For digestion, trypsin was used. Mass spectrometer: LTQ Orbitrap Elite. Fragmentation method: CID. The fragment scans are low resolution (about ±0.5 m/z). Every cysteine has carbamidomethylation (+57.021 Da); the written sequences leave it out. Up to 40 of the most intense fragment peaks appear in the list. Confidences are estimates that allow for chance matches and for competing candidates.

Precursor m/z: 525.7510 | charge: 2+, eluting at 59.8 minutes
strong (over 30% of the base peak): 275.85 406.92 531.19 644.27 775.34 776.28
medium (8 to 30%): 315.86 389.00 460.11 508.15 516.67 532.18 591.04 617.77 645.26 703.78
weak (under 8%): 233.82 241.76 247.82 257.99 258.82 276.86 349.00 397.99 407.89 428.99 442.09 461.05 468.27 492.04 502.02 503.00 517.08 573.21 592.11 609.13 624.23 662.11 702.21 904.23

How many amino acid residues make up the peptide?
Peptide length = 9 residues.

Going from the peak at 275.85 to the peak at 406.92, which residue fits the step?
The gap comes to 131.07. The residue that fits is methionine (M), residue mass 131.04.

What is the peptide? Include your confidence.
DCMLAALEK
Confidence: 0.99

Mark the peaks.
  247.82 a2
  275.85 b2
  389.00 y3 or b3-H2O
  406.92 b3
  407.89 b3 iso1
  442.09 y4-H2O
  460.11 y4
  461.05 y4 iso1
  468.27 y8²⁺
  492.04 a4
  502.02 b4-H2O
  516.67 p-H2O²⁺
  531.19 y5
  532.18 y5 iso1
  573.21 b5-H2O
  591.04 b5
  592.11 b5 iso1
  644.27 y6
  645.26 y6 iso1
  662.11 b6
  775.34 y7
  776.28 y7 iso1
  904.23 b8